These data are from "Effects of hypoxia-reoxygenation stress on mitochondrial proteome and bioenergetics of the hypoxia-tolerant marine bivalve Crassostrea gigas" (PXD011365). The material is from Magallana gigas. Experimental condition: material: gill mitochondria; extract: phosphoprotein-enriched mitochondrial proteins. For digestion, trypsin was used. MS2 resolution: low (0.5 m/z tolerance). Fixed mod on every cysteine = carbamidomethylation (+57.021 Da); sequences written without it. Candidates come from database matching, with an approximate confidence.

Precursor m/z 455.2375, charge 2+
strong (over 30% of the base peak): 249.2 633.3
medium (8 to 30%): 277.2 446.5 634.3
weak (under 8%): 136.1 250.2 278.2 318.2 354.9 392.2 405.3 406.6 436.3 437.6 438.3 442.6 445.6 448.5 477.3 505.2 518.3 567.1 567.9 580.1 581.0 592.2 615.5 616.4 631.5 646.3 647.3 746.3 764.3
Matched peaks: 318.2 -> y3 | 405.3 -> y4 | 518.3 -> y5 | 633.3 -> y6 | 277.2 -> b2 | 392.2 -> b3 | 505.2 -> b4 | 592.2 -> b5 | 249.2 -> a2 | 446.5 -> p-H2O++ | 634.3 -> y6 M+1
Ranking:
* YIDLSGNK (0.99)
Mods: none | Theoretical neutral mass: 908.4603 Da | Cleavages seen: 4 of 7 | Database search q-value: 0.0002 | Order not fixed by the main ion series: Y1-I2, G6-K8